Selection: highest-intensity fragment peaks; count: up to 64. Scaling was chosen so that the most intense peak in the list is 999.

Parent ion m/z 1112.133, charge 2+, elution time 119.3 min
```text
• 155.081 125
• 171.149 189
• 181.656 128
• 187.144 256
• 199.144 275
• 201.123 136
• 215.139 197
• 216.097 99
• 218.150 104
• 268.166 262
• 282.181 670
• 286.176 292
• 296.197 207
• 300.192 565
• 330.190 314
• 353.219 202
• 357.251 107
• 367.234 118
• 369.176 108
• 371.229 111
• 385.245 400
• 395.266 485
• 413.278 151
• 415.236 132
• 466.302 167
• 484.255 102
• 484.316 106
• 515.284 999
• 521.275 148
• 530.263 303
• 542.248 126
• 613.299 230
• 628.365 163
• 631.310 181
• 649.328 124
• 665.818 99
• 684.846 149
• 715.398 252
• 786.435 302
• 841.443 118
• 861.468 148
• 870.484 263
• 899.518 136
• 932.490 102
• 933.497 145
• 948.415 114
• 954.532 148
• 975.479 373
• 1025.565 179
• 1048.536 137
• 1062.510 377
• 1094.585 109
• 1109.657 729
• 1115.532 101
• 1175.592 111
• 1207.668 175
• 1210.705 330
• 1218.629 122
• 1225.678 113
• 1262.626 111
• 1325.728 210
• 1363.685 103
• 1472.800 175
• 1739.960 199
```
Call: VVTIAPGLFDTPLLASLPAEAK
P(correct): 0.99
Other candidates: none found
PTMs: none
Monoisotopic mass: 2222.2562 Da
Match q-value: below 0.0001
From protein: Uncharacterized oxidoreductase Rv1144 (Rv1144, P9WGQ7)
Location: 181-202
Protein's organism: Mycobacterium tuberculosis
Precursor neutral mass: 2222.251 Da
Order taken from the database: P6-L8, P12-L13, P18-E20, A21-K22
Explained peaks:
y2	218.150
y5	515.284
y6	628.365
y7	715.398
y8	786.435
y9	899.518
y11	1109.657
y12	1210.705
y13	1325.728
y14	1472.800
y17	1739.960
y17 2+	870.484
b2	199.144
b3	300.192
b4	413.278
b5	484.316
y2-NH3	201.123
b3-H2O	282.181
b4-H2O	395.266
b5-H2O	466.302
a2	171.149
int(PG)	155.081
int(TI-CO)	187.144
int(TI)	215.139
int(PGL)	268.166
int(TIA)	286.176
int(PAEA)	369.176
int(VTIA)	385.245
int(PGLF)	415.236
int(PGLFD)	530.263
int(PGLFDT)	631.310

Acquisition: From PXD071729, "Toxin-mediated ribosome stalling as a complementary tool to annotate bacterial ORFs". The sample under study is from Mycobacterium tuberculosis H37Rv. The protein sample was treated with trypsin for digestion. The peptides were measured on Orbitrap Eclipse.